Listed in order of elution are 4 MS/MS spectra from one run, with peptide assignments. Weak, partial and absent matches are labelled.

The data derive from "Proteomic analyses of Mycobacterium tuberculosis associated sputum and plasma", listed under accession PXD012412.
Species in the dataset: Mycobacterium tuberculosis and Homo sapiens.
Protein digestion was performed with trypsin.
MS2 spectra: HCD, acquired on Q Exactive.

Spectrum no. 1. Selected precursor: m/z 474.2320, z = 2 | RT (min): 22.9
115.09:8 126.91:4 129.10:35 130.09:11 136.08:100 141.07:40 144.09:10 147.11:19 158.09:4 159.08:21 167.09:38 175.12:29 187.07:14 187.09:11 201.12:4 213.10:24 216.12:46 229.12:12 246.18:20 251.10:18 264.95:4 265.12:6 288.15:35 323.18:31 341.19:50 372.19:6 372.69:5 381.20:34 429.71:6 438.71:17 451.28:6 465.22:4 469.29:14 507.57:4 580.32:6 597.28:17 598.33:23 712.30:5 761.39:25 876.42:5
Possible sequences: {"ADYEKH[Carbamidomethyl]K": 0.75, "other": 0.25}
Annotation: 147.11 [y(1)], 341.19 [y(2)], 469.29 [y(3)], 598.33 [y(4)], 761.39 [y(5)], 381.20 [y(5)++], 876.42 [y(6)], 438.71 [y(6)++], 187.07 [b(2)], 129.10 [y(1)-H2O], 130.09 [y(1)-NH3], 323.18 [y(2)-H2O], 451.28 [y(3)-H2O], 580.32 [y(4)-H2O], 372.19 [y(5)-H2O++], 372.69 [y(5)-NH3++], 429.71 [y(6)-H2O++], 159.08 [a(2)], 465.22 [parent-H2O++], 136.08 [immonium Y]

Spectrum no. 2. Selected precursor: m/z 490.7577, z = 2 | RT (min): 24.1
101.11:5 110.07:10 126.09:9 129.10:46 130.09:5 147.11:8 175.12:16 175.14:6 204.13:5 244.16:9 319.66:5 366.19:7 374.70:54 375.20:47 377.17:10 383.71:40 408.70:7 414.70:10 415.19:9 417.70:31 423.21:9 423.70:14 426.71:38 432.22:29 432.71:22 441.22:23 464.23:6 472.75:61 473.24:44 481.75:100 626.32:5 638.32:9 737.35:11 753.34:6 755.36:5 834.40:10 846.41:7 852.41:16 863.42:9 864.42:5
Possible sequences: {"VDKKVEPK plus a calcium ion in place of two protons (+37.947 Da), site not determined": 0.90}
Annotation: 147.11 [y(1)], 244.16 [y(2)], 638.32 [y(5)], 319.66 [y(5)++], 383.71 [y(6)++], 441.22 [y(7)++], 737.35 [b(6)], 834.40 [b(7)], 417.70 [b(7)++], 129.10 [y(1)-H2O], 130.09 [y(1)-NH3], 374.70 [y(6)-H2O++], 375.20 [y(6)-NH3++], 863.42 [y(7)-H2O], 864.42 [y(7)-NH3], 432.22 [y(7)-H2O++], 432.71 [y(7)-NH3++], 408.70 [b(7)-H2O++], 481.75 [parent-H2O++], 101.11 [immonium K]

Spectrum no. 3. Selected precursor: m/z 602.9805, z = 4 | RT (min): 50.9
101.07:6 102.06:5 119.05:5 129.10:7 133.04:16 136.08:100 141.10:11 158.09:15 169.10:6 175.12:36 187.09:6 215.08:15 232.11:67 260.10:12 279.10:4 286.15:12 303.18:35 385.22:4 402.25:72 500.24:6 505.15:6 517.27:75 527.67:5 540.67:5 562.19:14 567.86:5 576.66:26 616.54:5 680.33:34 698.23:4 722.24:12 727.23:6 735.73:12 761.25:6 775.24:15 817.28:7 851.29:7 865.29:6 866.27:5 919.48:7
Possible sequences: {"C[Carbamidomethyl]VAQC[Carbamidomethyl]GC[Carbamidomethyl]YDKDGNYYDVGAR with a potassium ion in place of a proton (+37.956 Da); the site is not settled": 0.40, "other": 0.60}
Annotation: 175.12 [y(1)], 303.18 [y(3)], 402.25 [y(4)], 517.27 [y(5)], 680.33 [y(6)], 260.10 [b(2)], 698.23 [b(11)++], 865.29 [b(14)++], 158.09 [y(1)-NH3], 286.15 [y(3)-NH3], 385.22 [y(4)-NH3], 500.24 [y(5)-NH3], 133.04 [a(1)], 232.11 [a(2)], 279.10 [int. YD], 101.07 [immonium Q], 136.08 [immonium Y]

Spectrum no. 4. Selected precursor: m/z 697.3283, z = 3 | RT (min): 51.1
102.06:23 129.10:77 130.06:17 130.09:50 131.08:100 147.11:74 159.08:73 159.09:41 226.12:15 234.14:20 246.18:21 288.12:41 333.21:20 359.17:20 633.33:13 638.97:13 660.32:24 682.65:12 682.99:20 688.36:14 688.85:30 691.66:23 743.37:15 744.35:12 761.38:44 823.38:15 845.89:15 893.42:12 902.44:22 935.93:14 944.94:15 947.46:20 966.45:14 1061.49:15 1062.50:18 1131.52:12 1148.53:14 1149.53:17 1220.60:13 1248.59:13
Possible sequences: {"SAELNKEVSTNTAMIQTSK plus a calcium ion in place of two protons (+37.947 Da), site not determined": 0.40, "other": 0.60}
Annotation: 147.11 [y(1)], 234.14 [y(2)], 966.45 [y(17)++], 159.08 [b(2)], 288.12 [b(3)], 129.10 [y(1)-H2O], 130.09 [y(1)-NH3], 893.42 [y(16)-NH3++], 131.08 [a(2)], 691.66 [parent-NH3+++], 102.06 [immonium E]